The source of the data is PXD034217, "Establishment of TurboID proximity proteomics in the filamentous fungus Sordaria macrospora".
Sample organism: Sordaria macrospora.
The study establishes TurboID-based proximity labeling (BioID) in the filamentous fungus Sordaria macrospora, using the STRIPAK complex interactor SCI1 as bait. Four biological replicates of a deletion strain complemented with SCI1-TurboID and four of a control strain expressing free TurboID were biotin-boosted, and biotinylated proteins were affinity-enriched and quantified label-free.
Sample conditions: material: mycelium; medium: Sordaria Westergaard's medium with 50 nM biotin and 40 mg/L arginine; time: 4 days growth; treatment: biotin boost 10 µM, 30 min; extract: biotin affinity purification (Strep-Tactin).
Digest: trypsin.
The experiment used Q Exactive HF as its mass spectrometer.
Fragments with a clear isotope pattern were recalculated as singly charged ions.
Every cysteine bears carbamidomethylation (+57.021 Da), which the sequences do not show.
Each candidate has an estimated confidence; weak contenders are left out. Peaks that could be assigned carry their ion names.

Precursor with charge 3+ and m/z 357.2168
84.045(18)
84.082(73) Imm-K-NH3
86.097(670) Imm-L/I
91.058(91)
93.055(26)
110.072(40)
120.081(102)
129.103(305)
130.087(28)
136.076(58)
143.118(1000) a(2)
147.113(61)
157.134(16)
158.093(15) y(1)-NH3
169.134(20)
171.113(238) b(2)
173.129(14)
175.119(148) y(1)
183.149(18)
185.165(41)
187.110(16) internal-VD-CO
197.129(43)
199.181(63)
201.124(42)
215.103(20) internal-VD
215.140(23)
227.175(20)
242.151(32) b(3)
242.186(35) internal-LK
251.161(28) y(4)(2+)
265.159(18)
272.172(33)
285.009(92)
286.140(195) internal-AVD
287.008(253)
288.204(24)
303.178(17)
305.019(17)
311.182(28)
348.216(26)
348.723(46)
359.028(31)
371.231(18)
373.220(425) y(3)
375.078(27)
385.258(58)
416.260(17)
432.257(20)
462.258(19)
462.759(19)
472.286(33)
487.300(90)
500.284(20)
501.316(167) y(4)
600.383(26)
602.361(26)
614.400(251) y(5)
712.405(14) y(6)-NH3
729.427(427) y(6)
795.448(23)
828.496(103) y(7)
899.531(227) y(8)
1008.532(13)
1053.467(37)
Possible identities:
- GLAVDLKPTR, very strong, 99%
Modifications: none; Precursor mass error: -0.5 ppm; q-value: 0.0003; Order not fixed by the main ion series: G1-L2, P8-T9